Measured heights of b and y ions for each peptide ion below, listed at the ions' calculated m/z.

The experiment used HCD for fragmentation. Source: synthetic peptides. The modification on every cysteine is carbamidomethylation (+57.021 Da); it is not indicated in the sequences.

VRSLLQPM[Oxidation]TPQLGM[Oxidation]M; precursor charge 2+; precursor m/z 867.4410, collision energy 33
697.436[1000] = b6; 692.311[280] = y6; 569.377[200] = b5; 1042.571[200] = b9; 1037.446[150] = y9; 297.094[140] = y2; 354.115[100] = y3; 1267.683[100] = b11; 1380.767[80] = b12; 467.199[70] = y4
941.524[60] = b8; 456.293[50] = b4; 793.358[50] = y7; 1437.788[50] = b13; 256.177[30] = b2; 690.887[30] = b12(2+); 719.398[30] = b13(2+); 343.209[20] = b3; 521.789[20] = b9(2+); 634.345[20] = b11(2+)
150.058[10] = y1; 595.258[10] = y5

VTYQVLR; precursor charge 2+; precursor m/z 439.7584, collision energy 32
678.393[1000] = y5; 779.441[550] = y6; 515.330[480] = y4; 387.271[290] = y3; 175.119[210] = y1; 201.123[190] = b2; 288.203[100] = y2; 339.700[40] = y5(2+); 492.245[20] = b4

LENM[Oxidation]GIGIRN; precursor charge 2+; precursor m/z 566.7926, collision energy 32
629.373[1000] = y6; 459.267[960] = y4; 890.451[650] = y8; 243.134[400] = b2; 289.162[220] = y2; 357.177[220] = b3; 1019.494[200] = y9; 133.061[180] = y1; 572.352[160] = y5; 776.408[150] = y7
445.729[140] = y8(2+); 402.246[130] = y3

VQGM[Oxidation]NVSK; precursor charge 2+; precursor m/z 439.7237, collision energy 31
651.313[1000] = y6; 234.145[340] = y2; 228.134[270] = b2; 779.372[230] = y7; 390.189[170] = y7(2+); 447.256[150] = y4; 147.113[130] = y1; 333.213[110] = y3; 546.234[40] = b5; 594.292[40] = y5

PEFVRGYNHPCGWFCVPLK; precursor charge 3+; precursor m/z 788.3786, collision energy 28
632.304[1000] = y10(2+); 357.250[733] = y3; 1100.527[700] = b9; 1003.943[400] = b16(2+); 550.767[267] = b9(2+); 954.409[267] = b15(2+); 147.113[200] = y1; 963.468[200] = b8; 874.394[167] = b14(2+); 1006.518[167] = y8
1263.601[167] = y10; 763.417[100] = y6; 800.859[100] = b13(2+); 1166.549[100] = y9; 227.103[67] = b2; 456.318[67] = y4; 679.309[67] = b11(2+); 707.820[67] = b12(2+); 1109.011[67] = b18(2+); 260.197[33] = y2
616.349[33] = y5; 949.496[33] = y7

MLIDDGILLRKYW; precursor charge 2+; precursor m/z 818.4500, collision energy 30
245.132[1000] = b2; 1278.684[360] = y10; 696.388[310] = y11(2+); 878.525[270] = y6; 1048.630[270] = y8; 1391.768[200] = y11; 716.405[180] = b12(2+); 1163.657[170] = y9; 368.160[140] = y2; 652.357[140] = y4
765.441[140] = y5; 639.846[130] = y10(2+); 582.332[120] = y9(2+); 752.930[120] = y12(2+); 524.819[110] = y8(2+); 358.216[100] = b3; 205.097[80] = y1; 473.243[80] = b4; 645.291[80] = b6; 588.270[70] = b5
496.255[60] = y3; 1268.740[60] = b11; 991.609[50] = y7; 758.375[40] = b7; 1140.645[30] = b10; 634.873[20] = b11(2+); 1504.852[20] = y12; 439.766[10] = y6(2+); 871.459[10] = b8

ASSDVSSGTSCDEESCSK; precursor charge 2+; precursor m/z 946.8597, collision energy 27
1433.516[1000] = y13; 1346.484[550] = y12; 1259.451[520] = y11; 1101.382[380] = y9; 361.135[330] = b4; 460.204[320] = b5; 481.208[220] = y4; 1202.430[200] = y10; 1014.350[150] = y8; 547.236[110] = b6
610.250[110] = y5; 854.320[100] = y7; 717.261[90] = y13(2+); 739.293[90] = y6; 394.175[80] = y3; 766.796[80] = y14(2+); 1532.584[80] = y14; 867.825[70] = y16(2+); 159.076[60] = b2; 234.145[60] = y2
634.268[60] = b7; 792.337[60] = b9; 691.289[40] = b8; 911.341[30] = y17(2+); 1412.512[30] = b14; 147.113[20] = y1; 246.108[20] = b3; 673.745[20] = y12(2+); 824.309[20] = y15(2+); 879.369[20] = b10
1154.427[20] = b12; 1283.469[20] = b13; 1647.611[20] = y15

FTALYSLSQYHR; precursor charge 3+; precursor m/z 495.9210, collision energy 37
690.332[1000] = y5; 890.448[950] = y7; 1053.511[550] = y8; 175.119[460] = y1; 803.416[410] = y6; 475.241[320] = y3; 302.154[250] = y4(2+); 603.300[240] = y4; 312.178[200] = y2; 249.123[160] = b2
345.670[110] = y5(2+); 527.259[100] = y8(2+); 445.728[80] = y7(2+); 402.212[70] = y6(2+); 1166.595[70] = y9; 320.160[50] = b3; 583.801[20] = y9(2+); 156.593[10] = y2(2+)

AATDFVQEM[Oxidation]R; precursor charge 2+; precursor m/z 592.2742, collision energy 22
521.237[1000] = y8(2+); 579.255[870] = y4; 678.324[550] = y5; 825.392[320] = y6; 451.197[300] = y3; 506.225[270] = b5; 143.081[260] = b2; 940.419[240] = y7; 605.293[230] = b6; 244.129[220] = b3
359.156[220] = b4; 1041.467[160] = y8; 322.154[150] = y2; 556.756[130] = y9(2+); 413.200[100] = y6(2+); 175.119[80] = y1; 733.352[60] = b7; 470.713[50] = y7(2+); 862.394[20] = b8; 1009.430[20] = b9